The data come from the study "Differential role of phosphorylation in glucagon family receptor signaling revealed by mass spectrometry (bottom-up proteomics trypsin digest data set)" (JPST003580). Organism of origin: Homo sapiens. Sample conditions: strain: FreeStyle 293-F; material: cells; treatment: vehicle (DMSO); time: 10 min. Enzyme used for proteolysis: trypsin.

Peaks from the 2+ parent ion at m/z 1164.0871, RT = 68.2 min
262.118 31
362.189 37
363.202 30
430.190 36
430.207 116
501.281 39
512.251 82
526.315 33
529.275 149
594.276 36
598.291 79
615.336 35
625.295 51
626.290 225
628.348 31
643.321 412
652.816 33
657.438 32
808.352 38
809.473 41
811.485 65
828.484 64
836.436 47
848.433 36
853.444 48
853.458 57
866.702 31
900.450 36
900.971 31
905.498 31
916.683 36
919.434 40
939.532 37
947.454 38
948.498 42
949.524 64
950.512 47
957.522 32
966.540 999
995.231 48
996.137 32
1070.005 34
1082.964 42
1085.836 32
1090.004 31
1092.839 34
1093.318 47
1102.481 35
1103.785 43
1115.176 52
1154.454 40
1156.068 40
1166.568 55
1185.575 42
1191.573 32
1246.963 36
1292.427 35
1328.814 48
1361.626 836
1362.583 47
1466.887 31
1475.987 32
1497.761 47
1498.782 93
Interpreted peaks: 966.540 b9; 1361.626 y11; 643.321 b6; 626.290 b6-NH3; 529.275 b5; 430.207 b4; 949.524 b9-NH3; 853.458 b8; 836.436 b8-NH3; 501.281 a5
Match: [+57.0215]-GPAFVNPLIPESPEEEELFR
Match probability: 35%
Precursor neutral mass: 2326.160 Da